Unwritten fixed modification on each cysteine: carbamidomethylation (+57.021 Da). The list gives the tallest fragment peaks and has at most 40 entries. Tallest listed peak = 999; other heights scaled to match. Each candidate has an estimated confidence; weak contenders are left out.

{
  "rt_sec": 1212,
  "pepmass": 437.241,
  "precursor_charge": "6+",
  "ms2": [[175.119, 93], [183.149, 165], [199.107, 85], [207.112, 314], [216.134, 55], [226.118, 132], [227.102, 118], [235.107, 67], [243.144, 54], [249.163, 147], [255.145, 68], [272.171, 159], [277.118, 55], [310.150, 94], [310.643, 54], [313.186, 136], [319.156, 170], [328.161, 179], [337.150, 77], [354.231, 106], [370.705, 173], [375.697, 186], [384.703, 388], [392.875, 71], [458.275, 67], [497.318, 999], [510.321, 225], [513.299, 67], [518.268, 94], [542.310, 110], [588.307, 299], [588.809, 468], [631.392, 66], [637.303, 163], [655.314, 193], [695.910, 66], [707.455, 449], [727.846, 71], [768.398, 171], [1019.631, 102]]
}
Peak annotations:
- 175.119: y1
- 199.107: internal PE-CO
- 207.112: internal SF-CO
- 216.134: internal SK
- 226.118: b3-NH3
- 227.102: internal PE
- 235.107: internal SF
- 243.144: b3
- 249.163: y4(2+)
- 255.145: y2-NH3
- 272.171: y2
- 277.118: internal FE
- 313.186: internal KPS
- 319.156: b7-H2O(2+)
- 328.161: b7(2+)
- 354.231: y6(2+)
- 375.697: b8-H2O(2+)
- 384.703: b8(2+)
- 497.318: y4
- 510.321: y9(2+)
- 513.299: y13(3+)
- 542.310: y14(3+)
- 631.392: y11(2+)
- 637.303: b7-H2O
- 655.314: b7
- 695.910: y12(2+)
- 707.455: y6
- 768.398: b8
- 1019.631: y9
Shortlist:
- KGGHSSTLPESFENKPSKPIPKPR (firm, 99%)
Mods: none | Chemical formula: C116H188N34O35 | Backbone bonds with an ion: 12 of 23 | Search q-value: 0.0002 | Species: Mus musculus | Measured neutral mass: 2617.402 Da

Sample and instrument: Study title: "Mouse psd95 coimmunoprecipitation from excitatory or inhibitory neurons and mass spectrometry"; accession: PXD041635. Source organism: Mus musculus. Recorded for this sample: genotype: PSD95-GFP knock-in, Cre in CaMKII excitatory neurons; neuron type: excitatory; extract: GFP nanobody pull-down of PSD95 complexes. The protein sample was treated with trypsin for digestion. Peptides were fragmented with HCD and the spectra were recorded on LTQ.